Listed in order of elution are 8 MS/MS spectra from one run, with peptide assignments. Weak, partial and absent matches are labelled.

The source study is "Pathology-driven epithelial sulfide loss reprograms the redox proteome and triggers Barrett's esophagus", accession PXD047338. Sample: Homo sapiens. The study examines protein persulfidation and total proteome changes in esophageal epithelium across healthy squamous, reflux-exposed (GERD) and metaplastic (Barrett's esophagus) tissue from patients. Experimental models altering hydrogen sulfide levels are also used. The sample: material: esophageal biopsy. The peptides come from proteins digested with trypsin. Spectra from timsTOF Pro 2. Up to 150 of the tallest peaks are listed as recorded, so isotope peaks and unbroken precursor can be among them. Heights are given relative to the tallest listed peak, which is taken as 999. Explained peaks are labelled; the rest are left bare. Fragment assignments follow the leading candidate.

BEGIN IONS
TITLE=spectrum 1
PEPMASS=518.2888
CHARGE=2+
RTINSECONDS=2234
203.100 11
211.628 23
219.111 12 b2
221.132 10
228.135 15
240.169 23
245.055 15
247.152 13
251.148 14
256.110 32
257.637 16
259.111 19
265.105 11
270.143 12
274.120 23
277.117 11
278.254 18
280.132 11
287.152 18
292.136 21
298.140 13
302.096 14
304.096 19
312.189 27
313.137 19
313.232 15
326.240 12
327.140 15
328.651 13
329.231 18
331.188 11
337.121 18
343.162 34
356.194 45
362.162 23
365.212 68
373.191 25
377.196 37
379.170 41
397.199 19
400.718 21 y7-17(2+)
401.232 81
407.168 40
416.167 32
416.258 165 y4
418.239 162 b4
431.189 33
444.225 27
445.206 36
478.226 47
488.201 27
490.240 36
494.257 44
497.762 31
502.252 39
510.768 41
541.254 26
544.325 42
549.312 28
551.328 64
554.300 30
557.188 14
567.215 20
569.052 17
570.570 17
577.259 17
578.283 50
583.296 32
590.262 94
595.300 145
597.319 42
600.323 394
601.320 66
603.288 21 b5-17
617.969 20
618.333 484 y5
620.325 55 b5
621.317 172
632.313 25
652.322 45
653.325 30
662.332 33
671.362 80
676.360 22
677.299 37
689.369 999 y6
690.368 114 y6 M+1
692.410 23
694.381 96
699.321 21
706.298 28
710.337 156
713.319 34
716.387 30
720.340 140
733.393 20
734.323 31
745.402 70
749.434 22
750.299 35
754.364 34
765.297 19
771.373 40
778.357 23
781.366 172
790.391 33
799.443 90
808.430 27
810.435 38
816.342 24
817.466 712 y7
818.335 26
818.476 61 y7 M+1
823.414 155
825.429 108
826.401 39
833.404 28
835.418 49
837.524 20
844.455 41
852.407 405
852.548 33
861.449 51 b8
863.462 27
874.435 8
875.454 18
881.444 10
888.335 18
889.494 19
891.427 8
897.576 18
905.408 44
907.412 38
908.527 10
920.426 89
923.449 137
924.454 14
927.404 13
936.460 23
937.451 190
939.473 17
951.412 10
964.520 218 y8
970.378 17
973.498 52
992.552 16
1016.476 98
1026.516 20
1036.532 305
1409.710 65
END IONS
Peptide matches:
* AFKAW[Oxidation]AVAR (90%)
Elemental formula: C49H74N14O11 | Organism: Homo sapiens | Precursor neutral mass: 1034.563 Da | Stretches of unproven order: A6-A8

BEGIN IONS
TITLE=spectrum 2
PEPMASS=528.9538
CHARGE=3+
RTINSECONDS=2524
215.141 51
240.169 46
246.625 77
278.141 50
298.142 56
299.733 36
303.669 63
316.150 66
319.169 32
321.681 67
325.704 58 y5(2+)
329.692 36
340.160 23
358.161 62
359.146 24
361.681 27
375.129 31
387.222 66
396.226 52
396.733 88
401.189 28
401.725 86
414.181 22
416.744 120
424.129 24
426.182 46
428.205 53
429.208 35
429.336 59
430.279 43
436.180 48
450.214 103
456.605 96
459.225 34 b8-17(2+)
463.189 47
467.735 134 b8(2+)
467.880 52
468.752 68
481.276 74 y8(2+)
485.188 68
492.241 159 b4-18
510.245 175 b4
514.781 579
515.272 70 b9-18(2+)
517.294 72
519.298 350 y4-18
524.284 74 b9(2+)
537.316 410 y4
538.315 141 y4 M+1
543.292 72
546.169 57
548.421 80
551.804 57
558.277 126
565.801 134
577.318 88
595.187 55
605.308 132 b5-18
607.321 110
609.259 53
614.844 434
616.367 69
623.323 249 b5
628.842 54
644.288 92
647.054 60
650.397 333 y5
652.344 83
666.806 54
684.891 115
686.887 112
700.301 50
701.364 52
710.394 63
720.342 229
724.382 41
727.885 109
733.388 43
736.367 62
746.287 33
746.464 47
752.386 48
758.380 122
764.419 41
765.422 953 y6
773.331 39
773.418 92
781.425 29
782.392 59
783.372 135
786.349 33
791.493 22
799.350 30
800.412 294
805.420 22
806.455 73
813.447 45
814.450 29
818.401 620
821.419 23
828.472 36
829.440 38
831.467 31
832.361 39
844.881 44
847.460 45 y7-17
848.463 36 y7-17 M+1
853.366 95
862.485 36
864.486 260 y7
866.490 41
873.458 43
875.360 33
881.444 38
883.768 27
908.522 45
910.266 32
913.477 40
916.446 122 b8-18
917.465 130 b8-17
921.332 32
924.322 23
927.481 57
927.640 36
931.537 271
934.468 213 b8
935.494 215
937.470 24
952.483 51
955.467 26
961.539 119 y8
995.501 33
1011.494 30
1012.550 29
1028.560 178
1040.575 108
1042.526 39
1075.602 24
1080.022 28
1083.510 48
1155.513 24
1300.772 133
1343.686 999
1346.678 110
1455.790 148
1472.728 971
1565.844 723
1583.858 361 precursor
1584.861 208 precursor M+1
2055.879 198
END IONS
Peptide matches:
* ESHRLPVDIAYKR via the M+1 peak (90%)
Elemental formula: C70H114N22O20 | Organism: Homo sapiens | Precursor neutral mass: 1583.840 Da (M+1 peak) | Stretches of unproven order: E1-R4, A10-R13

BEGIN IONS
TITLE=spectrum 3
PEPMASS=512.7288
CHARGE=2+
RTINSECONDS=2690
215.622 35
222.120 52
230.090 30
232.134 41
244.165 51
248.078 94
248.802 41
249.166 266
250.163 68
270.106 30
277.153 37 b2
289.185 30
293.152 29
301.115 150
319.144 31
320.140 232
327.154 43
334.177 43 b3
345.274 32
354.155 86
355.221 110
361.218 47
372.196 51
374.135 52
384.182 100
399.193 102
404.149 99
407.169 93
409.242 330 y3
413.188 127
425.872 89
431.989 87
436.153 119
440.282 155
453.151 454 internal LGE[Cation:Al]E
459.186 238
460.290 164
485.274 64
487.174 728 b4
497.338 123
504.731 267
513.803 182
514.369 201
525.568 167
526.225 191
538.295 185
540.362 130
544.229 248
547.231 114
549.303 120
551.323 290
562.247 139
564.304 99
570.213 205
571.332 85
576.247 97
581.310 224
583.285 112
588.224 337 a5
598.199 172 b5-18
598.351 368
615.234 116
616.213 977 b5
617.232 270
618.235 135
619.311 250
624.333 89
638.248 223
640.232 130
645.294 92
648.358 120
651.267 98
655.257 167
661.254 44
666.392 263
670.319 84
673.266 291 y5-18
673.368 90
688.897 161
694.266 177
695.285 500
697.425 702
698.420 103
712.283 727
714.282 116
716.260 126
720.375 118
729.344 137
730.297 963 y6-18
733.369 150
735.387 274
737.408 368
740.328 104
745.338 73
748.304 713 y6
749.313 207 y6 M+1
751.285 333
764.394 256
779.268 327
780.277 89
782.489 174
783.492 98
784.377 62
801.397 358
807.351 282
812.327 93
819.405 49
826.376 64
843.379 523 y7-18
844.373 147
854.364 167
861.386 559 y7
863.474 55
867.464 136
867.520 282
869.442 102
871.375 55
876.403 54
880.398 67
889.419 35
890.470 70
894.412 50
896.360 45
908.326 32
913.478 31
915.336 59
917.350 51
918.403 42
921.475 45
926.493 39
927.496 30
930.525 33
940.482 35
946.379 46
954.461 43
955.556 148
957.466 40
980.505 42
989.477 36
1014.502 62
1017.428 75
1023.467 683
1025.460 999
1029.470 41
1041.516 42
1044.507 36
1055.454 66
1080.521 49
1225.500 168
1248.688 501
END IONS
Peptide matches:
* YLGEEYVK plus an aluminium ion in place of three protons (+23.958 Da), site not determined (90%)
Organism: Homo sapiens | Precursor neutral mass: 1023.443 Da

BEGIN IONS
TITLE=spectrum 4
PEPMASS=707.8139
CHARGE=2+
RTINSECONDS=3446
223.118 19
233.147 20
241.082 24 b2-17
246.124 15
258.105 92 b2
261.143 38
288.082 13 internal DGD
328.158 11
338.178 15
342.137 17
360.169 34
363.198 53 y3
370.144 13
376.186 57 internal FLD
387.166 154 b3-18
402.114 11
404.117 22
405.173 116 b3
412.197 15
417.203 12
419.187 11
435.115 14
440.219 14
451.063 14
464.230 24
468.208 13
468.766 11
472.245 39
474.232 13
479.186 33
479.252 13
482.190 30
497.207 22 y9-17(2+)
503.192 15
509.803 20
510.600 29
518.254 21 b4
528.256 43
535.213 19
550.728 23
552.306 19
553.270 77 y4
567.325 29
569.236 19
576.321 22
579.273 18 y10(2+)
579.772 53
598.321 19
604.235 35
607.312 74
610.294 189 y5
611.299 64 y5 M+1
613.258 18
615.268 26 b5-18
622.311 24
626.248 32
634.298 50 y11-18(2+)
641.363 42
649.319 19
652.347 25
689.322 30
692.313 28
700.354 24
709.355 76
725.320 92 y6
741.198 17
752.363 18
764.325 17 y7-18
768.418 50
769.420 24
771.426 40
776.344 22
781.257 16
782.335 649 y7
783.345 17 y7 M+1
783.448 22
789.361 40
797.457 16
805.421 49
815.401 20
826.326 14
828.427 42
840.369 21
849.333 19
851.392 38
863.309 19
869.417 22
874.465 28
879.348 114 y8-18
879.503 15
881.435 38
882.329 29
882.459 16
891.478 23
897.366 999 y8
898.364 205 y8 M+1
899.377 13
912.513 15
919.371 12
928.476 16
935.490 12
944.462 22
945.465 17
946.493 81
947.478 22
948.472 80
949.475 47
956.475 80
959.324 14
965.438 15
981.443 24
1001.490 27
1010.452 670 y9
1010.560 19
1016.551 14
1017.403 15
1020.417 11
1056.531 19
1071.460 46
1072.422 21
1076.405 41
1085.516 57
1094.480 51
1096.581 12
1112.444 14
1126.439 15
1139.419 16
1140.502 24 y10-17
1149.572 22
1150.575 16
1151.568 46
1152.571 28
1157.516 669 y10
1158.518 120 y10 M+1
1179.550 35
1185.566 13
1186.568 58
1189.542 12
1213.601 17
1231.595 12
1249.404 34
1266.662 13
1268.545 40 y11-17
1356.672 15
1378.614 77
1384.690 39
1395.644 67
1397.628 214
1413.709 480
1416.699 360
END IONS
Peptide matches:
* EQFLDGDGW[Trp->Kynurenin]TSR (90%)
Elemental formula: C60H87N17O23 | Organism: Homo sapiens | Precursor neutral mass: 1413.613 Da | Stretches of unproven order: E1-Q2, T10-R12

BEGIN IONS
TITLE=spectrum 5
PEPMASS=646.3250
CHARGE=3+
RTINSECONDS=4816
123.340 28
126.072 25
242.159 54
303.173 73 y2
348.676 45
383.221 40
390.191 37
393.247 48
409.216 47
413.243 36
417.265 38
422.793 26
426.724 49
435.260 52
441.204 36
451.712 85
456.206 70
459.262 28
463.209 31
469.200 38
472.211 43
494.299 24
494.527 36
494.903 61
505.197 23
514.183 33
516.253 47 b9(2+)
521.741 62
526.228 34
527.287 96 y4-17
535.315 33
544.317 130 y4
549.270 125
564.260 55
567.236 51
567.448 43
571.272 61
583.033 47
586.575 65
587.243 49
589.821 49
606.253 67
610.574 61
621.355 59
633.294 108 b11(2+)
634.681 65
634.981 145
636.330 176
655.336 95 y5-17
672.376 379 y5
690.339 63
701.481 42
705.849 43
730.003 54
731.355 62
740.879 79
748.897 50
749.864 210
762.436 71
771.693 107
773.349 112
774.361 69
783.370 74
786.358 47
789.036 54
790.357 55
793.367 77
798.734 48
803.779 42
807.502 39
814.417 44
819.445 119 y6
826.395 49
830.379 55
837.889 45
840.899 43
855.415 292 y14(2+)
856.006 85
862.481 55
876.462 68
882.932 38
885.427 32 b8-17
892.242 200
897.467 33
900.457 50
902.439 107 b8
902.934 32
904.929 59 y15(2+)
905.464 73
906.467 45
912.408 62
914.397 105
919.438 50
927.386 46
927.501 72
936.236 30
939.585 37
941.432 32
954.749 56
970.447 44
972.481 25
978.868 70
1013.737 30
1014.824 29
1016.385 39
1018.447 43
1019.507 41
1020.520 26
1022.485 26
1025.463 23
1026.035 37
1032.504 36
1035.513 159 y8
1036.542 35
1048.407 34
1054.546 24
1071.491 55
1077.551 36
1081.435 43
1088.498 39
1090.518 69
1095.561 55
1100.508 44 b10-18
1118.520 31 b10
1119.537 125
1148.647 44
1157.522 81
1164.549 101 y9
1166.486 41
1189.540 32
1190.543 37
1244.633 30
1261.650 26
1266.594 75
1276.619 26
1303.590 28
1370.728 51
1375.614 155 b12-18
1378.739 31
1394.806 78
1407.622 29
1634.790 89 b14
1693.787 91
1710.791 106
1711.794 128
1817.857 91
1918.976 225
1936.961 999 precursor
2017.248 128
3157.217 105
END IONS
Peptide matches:
* KVPDPVLEESFQQLQR + an aluminium ion in place of three protons (+23.958 Da) (site open) (90%)
Organism: Homo sapiens | Precursor neutral mass: 1935.953 Da

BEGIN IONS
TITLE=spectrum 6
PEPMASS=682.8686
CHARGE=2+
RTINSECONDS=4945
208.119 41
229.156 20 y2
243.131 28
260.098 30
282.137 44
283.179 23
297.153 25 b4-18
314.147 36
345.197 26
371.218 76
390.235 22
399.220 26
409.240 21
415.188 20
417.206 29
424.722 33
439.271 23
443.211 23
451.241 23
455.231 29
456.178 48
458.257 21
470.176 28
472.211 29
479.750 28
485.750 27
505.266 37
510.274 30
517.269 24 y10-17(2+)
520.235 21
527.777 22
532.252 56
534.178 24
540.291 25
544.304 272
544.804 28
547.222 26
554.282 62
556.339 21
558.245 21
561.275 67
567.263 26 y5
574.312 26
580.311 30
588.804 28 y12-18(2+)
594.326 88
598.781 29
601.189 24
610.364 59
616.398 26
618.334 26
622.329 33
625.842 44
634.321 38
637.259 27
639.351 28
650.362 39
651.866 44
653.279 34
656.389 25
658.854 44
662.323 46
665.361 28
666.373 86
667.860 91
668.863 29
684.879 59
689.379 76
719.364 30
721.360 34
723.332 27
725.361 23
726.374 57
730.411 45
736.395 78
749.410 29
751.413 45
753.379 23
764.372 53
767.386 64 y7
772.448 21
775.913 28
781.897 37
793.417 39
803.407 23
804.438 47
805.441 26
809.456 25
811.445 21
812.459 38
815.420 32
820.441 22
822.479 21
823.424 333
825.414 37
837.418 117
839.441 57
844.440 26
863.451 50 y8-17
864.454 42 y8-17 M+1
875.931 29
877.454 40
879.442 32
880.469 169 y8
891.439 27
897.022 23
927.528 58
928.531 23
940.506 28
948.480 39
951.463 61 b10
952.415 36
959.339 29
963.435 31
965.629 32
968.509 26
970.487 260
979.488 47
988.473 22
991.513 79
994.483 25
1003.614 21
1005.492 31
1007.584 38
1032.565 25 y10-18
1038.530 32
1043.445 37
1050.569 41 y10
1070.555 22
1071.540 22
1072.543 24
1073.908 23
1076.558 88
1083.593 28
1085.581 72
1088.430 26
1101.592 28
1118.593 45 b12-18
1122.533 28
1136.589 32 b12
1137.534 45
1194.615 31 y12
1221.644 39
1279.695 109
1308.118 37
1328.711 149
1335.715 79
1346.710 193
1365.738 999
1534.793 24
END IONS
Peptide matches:
* LGGSAVISLEGKPL and an aluminium ion in place of three protons (+23.958 Da), position not fixed by the fragments (40%)
Precursor neutral mass: 1363.723 Da

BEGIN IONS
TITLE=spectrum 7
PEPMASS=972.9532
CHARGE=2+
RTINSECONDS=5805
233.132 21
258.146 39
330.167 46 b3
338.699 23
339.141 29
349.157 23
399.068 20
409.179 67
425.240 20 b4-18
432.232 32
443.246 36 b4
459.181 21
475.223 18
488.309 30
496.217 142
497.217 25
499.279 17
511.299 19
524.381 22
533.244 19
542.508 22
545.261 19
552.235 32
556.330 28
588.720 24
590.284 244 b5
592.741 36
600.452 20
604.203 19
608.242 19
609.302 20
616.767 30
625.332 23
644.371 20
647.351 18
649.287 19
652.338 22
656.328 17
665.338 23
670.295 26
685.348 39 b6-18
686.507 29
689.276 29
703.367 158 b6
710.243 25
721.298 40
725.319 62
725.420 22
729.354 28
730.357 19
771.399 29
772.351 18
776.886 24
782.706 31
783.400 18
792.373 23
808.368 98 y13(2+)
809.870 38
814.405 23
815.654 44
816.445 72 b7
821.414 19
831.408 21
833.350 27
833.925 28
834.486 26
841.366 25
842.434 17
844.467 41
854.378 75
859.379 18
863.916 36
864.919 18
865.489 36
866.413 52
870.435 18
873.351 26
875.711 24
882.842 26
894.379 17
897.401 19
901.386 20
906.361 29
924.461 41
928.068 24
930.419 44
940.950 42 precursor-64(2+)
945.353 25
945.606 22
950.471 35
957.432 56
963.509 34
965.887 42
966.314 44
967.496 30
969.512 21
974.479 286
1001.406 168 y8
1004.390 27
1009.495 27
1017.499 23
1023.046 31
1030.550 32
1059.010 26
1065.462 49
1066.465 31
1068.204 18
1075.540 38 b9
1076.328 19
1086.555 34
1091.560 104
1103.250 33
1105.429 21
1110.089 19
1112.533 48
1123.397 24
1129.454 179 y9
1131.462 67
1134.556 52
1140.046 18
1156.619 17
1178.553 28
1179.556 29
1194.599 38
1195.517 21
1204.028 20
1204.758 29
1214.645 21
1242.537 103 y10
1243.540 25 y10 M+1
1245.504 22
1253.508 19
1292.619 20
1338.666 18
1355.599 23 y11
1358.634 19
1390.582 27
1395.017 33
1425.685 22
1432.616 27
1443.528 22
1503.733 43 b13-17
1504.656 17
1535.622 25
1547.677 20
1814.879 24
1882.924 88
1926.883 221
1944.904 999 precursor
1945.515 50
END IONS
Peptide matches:
* SELLM[Oxidation]IIQMETQSSM[Dioxidation]R (25%)
* SELLM[Oxidation]IIQM[Dioxidation]ETQSSMR (10%)
The doubt is over which residue is modified.
Precursor neutral mass: 1943.892 Da

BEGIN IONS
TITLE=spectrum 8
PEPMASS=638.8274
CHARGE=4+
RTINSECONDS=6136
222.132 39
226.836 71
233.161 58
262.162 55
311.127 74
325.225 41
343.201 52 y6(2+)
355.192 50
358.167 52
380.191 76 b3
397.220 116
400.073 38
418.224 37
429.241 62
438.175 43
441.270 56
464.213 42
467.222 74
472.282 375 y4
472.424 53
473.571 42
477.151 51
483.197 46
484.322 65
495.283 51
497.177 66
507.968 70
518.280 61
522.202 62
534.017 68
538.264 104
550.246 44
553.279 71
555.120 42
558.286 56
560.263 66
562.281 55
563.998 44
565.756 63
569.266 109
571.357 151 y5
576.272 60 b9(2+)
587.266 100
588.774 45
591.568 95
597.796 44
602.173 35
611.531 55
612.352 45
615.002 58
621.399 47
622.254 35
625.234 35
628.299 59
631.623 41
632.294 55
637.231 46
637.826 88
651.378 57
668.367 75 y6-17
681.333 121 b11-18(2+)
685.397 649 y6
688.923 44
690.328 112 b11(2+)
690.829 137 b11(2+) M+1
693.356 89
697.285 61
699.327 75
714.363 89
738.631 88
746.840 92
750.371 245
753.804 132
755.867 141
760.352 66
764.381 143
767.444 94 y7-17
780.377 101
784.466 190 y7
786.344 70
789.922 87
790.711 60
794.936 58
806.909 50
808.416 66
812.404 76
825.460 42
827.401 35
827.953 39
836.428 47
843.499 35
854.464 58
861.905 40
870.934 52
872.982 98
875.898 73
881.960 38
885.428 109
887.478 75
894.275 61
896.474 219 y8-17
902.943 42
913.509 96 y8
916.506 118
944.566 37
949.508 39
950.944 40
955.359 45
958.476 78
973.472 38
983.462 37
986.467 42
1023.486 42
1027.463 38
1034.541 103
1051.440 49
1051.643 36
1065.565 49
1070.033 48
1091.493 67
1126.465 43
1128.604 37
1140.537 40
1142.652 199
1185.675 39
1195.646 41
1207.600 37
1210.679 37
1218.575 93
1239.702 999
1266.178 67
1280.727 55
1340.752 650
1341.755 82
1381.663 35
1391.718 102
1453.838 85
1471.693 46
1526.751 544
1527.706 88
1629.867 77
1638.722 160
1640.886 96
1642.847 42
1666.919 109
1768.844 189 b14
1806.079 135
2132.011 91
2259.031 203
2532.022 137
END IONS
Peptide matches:
* LHEW[Oxidation]TKPENLDFIEVNVSLPR (25%)
* LHEWTKP[Oxidation]ENLDFIEVNVSLPR (10%)
The doubt is over which residue is modified.
Precursor neutral mass: 2551.280 Da